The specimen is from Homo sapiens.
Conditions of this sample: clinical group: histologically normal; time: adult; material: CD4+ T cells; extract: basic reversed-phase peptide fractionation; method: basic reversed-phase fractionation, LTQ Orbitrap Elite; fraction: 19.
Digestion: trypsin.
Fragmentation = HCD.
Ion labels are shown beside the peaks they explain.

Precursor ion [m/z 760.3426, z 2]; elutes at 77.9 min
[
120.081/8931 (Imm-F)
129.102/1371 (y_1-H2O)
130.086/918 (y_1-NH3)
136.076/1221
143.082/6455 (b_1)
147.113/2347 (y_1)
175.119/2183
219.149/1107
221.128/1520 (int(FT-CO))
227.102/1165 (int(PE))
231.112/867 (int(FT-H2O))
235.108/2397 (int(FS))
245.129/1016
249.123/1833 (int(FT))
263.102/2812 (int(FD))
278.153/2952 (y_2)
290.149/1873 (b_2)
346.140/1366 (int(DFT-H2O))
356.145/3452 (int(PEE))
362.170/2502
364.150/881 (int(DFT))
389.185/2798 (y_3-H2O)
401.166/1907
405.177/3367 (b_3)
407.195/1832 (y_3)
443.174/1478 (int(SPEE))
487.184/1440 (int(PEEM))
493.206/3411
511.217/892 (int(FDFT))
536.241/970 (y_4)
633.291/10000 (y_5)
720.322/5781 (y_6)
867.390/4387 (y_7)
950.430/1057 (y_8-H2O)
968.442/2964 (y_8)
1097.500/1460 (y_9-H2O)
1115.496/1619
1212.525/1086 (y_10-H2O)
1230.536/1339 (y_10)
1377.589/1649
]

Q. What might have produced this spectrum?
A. [Carbamyl]-VFDFTFSPEEMK
Estimated confidence: near certain, 99%
Alternatives: none